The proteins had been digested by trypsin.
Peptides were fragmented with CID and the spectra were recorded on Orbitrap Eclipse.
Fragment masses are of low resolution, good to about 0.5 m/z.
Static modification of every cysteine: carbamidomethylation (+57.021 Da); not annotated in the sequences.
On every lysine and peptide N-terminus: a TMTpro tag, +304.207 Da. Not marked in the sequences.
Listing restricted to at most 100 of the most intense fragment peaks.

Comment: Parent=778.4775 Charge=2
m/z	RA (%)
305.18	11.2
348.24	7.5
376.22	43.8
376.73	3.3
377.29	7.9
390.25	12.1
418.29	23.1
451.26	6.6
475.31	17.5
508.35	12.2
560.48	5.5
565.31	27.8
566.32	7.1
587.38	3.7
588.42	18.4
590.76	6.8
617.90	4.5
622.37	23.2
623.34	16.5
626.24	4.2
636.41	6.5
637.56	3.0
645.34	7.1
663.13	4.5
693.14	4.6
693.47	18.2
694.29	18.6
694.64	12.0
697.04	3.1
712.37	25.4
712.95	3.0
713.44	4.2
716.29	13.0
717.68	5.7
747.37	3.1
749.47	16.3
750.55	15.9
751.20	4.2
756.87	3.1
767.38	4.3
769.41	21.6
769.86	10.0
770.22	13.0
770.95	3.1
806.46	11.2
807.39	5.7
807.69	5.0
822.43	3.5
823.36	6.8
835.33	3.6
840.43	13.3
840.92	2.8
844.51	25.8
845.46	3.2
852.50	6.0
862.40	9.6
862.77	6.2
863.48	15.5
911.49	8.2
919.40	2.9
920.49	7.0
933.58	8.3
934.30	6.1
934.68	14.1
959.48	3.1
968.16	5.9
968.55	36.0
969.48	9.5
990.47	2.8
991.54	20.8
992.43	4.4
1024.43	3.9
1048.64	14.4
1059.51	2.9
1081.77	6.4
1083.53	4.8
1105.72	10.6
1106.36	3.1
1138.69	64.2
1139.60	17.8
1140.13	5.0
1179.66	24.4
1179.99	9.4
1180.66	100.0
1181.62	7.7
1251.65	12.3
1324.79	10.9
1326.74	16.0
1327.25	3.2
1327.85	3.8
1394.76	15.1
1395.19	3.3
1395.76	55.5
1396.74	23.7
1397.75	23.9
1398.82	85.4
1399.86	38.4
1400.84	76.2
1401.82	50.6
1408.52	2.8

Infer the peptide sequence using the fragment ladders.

The neutral mass is 1554.940 Da for the 2+ precursor at m/z 778.4775.

From a start of water plus a proton (19.018), the y ions read from the C-terminal end:
y1 451.26: +432.24 = K(+304.21)
y2 508.35: +57.09 = G
y3 565.31: +56.96 = G
y4 712.37: +147.06 = F
y5 840.43: +128.06 = Q
y6 911.49: +71.06 = A
y7 968.55: +57.06 = G
y8 1081.77: +113.22 = L/I
y9 1138.69: +56.92 = G
Whole peptide (MH+) minus the last y ion: 417.26 = L/I with the terminal +304.21

b-ion ladder, read starting at the N-terminus, from a single proton (1.007):
b1 418.29: +417.28 = L/I with the terminal +304.21
b2 475.31: +57.02 = G
b3 588.42: +113.11 = L/I
b4 645.34: +56.92 = G
b6 844.51: +199.17 = tentatively A + Q, order unknown
b7 991.54: +147.03 = F
b8 1048.64: +57.10 = G
b9 1105.72: +57.08 = G
Last b -> MH+ - H2O (whole peptide): 432.22 = K(+304.21)

Record: peptide IGIGAQFGGK, matched; mass 1554.938 Da, calculated. The steps do not tell L from I, so the letters chosen there are not shown by the ladders.

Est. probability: 99%
Ions assigned: 451.26 is y1, 508.35 is y2, 565.31 is y3, 712.37 is y4, 840.43 is y5, 911.49 is y6, 968.55 is y7, 1081.77 is y8, 1138.69 is y9, 418.29 is b1, 475.31 is b2, 588.42 is b3, 645.34 is b4, 844.51 is b6, 991.54 is b7, 1048.64 is b8, 1105.72 is b9, 822.43 is y5-H2O, 823.36 is y5-NH3, 390.25 is a1, 560.48 is a3, 769.41 is precursor-H2O²⁺, 566.32 is y3 13C, 845.46 is b6 13C, 969.48 is y7 13C, 992.43 is b7 13C, 1139.60 is y9 13C